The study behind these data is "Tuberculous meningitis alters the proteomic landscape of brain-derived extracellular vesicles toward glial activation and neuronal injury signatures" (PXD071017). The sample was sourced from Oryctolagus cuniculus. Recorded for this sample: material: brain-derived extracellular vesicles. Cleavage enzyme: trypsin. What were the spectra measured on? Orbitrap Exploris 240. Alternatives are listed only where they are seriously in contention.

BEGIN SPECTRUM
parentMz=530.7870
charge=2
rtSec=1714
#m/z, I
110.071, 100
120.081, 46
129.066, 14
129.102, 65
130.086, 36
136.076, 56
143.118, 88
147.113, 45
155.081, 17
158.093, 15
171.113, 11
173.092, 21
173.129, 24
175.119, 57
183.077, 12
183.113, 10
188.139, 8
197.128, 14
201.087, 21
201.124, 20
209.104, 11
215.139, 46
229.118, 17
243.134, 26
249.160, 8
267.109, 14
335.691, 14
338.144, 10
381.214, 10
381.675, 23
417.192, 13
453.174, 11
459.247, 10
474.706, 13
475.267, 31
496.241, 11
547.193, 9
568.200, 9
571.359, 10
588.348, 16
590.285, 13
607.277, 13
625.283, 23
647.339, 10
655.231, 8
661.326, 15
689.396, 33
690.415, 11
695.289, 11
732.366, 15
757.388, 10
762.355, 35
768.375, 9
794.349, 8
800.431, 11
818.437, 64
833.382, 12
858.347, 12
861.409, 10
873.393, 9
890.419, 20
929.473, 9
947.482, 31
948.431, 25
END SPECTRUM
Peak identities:
175.119  y1 +R
475.267  y4 +TQA
588.348  y5 +I
689.396  y6 +T
818.437  y7 +E
947.482  y8 +E
243.134  b2 +IE
158.093  y1-NH3
800.431  y7-H2O
929.473  y8-H2O
215.139  a2
Putative IDs:
1) IEETITQAR 99%
Mods: none | Chemical formula: C44H77N13O17 | Calculated monoisotopic mass: 1059.5560 Da | Precursor error: +3.2 ppm | Bond coverage: 6 of 8 | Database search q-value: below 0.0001 | Measured neutral mass: 1059.559 Da
Likely also present: EAEAAMFHR [z=2] - b2 201.087, y3 459.247, y4 590.285, y5 661.326, y6 732.366, y7 861.409